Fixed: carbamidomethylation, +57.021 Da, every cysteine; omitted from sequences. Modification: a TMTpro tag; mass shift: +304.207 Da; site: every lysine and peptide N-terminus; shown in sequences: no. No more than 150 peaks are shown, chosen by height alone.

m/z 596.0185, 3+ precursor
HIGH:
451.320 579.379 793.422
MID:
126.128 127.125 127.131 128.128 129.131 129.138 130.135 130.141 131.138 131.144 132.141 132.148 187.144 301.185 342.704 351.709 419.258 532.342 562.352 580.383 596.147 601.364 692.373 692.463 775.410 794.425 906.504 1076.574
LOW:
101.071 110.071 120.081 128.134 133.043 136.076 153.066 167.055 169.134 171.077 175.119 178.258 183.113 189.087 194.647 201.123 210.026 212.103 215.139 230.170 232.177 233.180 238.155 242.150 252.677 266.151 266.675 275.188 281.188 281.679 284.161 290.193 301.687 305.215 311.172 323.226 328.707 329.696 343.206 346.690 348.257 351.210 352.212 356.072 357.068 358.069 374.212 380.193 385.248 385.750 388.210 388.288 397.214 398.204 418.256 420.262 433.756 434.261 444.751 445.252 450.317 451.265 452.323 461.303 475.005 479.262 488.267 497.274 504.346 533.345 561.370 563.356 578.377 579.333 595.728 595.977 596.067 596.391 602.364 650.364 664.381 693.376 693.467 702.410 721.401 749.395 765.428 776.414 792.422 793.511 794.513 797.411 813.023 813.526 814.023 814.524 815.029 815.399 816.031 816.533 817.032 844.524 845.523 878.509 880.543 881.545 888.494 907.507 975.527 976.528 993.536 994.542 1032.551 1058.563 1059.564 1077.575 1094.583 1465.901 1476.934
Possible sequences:
1. NICTLSTIQK	99%
Modifications: only the fixed ones | Calculated mass: 1785.0316 Da | Precursor error: +1.2 ppm | Bond coverage: 9 of 9 | Protein's organism: Mus musculus | Precursor neutral mass: 1785.034 Da
Annotated peaks: 451.32 = y1 | 579.38 = y2 | 290.19 = y2^2+ | 692.46 = y3 | 793.51 = y4 | 880.54 = y5 | 419.26 = b1 | 532.34 = b2 | 692.37 = b3 | 793.42 = b4 | 906.50 = b5 | 993.54 = b6 | 1094.58 = b7 | 561.37 = y2-H2O | 562.35 = y2-NH3 | 281.68 = y2-NH3^2+ | 775.41 = b4-H2O | 888.49 = b5-H2O | 975.53 = b6-H2O | 1076.57 = b7-H2O | 504.35 = a2 | 664.38 = a3 | 765.43 = a4 | 878.51 = a5 | 171.08 = internal ST-H2O | 183.11 = internal LS-H2O | 187.14 = internal TL-CO | 189.09 = internal ST | 201.12 = internal LS | 215.14 = internal TL | 242.15 = internal IQ | 101.07 = Q immonium | 133.04 = C(cam) immonium | 305.22 = cleaved tag | 126.13 = reporter | 127.13 = reporter | 127.13 = reporter | 128.13 = reporter | 128.13 = reporter | 129.13 = reporter | 129.14 = reporter | 130.14 = reporter | 130.14 = reporter | 131.14 = reporter | 131.14 = reporter | 132.14 = reporter | 132.15 = reporter | 420.26 = b1 M+1 | 452.32 = y1 M+1 | 533.35 = b2 M+1 | 563.36 = y2-NH3 M+1 | 580.38 = y2 M+1 | 693.38 = b3 M+1 | 693.47 = y3 M+1 | 776.41 = b4-H2O M+1 | 794.43 = b4 M+1 | 794.51 = y4 M+1 | 881.55 = y5 M+1 | 907.51 = b5 M+1 | 976.53 = b6-H2O M+1 | 994.54 = b6 M+1 | 1077.58 = b7-H2O M+1

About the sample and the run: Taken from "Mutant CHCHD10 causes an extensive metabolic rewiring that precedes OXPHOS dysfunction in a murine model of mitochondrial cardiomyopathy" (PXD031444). The sample derives from Mus musculus. The sample: material: heart. Cleaved with trypsin. Spectra were recorded on Orbitrap Fusion Lumos using HCD fragmentation.